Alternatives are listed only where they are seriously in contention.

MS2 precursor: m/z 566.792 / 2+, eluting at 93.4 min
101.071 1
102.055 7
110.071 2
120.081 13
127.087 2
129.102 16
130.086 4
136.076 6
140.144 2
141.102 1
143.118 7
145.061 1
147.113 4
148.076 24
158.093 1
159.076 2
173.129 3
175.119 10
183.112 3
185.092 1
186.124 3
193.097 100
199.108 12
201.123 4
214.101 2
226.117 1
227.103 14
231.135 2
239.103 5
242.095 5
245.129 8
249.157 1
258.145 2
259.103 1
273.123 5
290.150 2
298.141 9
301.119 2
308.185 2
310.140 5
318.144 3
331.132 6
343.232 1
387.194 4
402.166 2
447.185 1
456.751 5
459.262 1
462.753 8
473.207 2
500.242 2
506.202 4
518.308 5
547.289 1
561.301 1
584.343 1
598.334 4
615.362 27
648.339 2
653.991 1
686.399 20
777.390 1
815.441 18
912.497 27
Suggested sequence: (cam)-YPEAPPFVR
Assignment confidence: highly likely
PTMs: carbamidomethylation on the N-terminus; Theoretical neutral mass: 1131.5713 Da; Bonds covered: 6 of 8; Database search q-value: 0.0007; Species: Homo sapiens; Neutral mass: 1131.569 Da
Interpreted peaks:
102.055 immonium E
120.081 immonium F
136.076 immonium Y
158.093 y1-NH3
175.119 y1
193.097 a1
199.108 internal PE-CO
227.103 internal PE
245.129 internal PF
290.150 a2
298.141 internal PEA
308.185 y5++
318.144 b2
447.185 b3
456.751 y8++
518.308 y4
598.334 y5-NH3
615.362 y5
686.399 y6
815.441 y7
912.497 y8

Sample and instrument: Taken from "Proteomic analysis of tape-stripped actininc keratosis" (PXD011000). The sample analysed here came from Homo sapiens. Experimental condition: material: skin stratum corneum (tape strip); clinical group: actinic keratosis lesion. Protease: trypsin. Instrument = Q Exactive; fragmentation = HCD.